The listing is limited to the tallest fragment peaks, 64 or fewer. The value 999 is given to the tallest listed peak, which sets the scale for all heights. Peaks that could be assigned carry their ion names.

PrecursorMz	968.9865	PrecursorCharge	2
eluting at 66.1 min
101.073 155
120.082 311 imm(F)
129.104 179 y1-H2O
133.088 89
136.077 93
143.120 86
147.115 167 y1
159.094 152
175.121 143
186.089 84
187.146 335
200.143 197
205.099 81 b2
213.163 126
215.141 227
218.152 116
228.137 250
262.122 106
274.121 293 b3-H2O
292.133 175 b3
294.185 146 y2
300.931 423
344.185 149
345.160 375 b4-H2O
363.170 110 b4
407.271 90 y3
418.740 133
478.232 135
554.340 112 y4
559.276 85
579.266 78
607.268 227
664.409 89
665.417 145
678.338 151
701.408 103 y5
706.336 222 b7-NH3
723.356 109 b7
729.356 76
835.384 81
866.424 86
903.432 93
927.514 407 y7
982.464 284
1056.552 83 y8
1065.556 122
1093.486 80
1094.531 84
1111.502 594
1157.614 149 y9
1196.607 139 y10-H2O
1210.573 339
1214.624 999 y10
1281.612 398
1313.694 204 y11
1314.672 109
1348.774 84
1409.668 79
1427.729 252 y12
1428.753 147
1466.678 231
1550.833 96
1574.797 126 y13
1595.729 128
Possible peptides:
1. GFSAFNVGTEPEFFLFK (confidence 99%)
Chemical formula: C95H129N19O25
Precursor mass error: +9.2 ppm
Share of listed intensity explained: 41%
Bond coverage: 14 of 16
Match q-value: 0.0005
Neutral mass: 1935.958 Da
Order taken from the database: G1-F2, P11-E12

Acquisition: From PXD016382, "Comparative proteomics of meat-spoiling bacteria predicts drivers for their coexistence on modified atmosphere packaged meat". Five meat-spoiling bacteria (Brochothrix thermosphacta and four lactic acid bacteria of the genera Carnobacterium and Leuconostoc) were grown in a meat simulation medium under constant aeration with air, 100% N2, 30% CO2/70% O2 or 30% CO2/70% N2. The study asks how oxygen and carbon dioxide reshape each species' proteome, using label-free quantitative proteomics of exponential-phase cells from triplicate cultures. Conditions of this sample: material: bacterial cells; medium: meat simulation medium; time: exponential growth phase. The protease here was trypsin. Which instrument and fragmentation? Q Exactive HF-X and HCD.